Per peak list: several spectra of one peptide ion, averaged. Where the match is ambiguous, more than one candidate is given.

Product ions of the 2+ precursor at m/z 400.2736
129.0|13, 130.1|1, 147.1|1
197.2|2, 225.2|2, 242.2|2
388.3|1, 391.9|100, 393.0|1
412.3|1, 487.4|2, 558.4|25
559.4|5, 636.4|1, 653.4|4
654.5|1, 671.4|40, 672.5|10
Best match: KLAVQLK, very high
Calculated mass: 798.5327 Da | Matched intensity: 49% | Backbone bonds with an ion: 5 of 6 | Protein match: Vitellogenin-1 (VTG1, P87498) | Location: 1525-1531 | Protein's organism: Gallus gallus | Order not shown by the fragments: Q5-L6
Matched peaks:
y6: 671.4
y5: 558.4
y1-H2O: 129.0
y6 iso1: 672.5
y5 iso1: 559.4
b6: 653.4
y4: 487.4
b2-NH3: 225.2
y1: 147.1
b6-NH3: 636.4
y3: 388.3
b4: 412.3

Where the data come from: Biological source: Gallus gallus. Peptides were fragmented with CID. Fragments were measured at unit resolution, so match them within 0.5 m/z.